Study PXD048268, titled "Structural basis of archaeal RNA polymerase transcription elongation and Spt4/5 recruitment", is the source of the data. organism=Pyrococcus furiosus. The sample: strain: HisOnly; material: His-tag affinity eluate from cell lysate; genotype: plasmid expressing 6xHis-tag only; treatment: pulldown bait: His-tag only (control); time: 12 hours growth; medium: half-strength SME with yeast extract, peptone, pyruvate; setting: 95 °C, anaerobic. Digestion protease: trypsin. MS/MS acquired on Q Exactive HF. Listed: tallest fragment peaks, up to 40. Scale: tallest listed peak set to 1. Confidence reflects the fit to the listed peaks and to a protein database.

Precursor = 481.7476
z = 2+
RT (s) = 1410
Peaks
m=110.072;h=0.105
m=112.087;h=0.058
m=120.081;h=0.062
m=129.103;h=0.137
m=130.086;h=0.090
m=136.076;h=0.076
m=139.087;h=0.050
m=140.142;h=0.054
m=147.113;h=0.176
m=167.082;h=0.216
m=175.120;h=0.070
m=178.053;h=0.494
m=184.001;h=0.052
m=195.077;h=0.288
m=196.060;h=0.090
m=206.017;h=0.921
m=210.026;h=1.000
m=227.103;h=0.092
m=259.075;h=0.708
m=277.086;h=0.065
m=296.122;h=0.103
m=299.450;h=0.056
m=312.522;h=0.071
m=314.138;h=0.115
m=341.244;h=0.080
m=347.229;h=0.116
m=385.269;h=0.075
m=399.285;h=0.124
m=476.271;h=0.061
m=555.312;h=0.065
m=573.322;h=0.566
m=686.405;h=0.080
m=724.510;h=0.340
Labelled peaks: 147.113 y1, 347.229 y3, 476.271 y4, 573.322 y5, 686.405 y6, 277.086 b2, 129.103 y1-H2O, 130.086 y1-NH3, 555.312 y5-H2O, 259.075 b2-H2O
Candidates: {"EM(+15.99)LPESLK": "99%"}
Modified residues: oxidation on M2 | Elemental formula: C41H71N9O15S | Calculated monoisotopic mass: 961.4790 Da | Mass error: +1.7 ppm | Explained intensity: 31% | Bonds covered: 5 of 7 | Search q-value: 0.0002 | Protein: Rubrerythrin (PFDSM3638_00630, A0A5C0XNS4) | Residues: 167-174 | Species: Pyrococcus furiosus | Neutral mass: 961.481 Da | Order taken from the database: E1-M2, S6-L7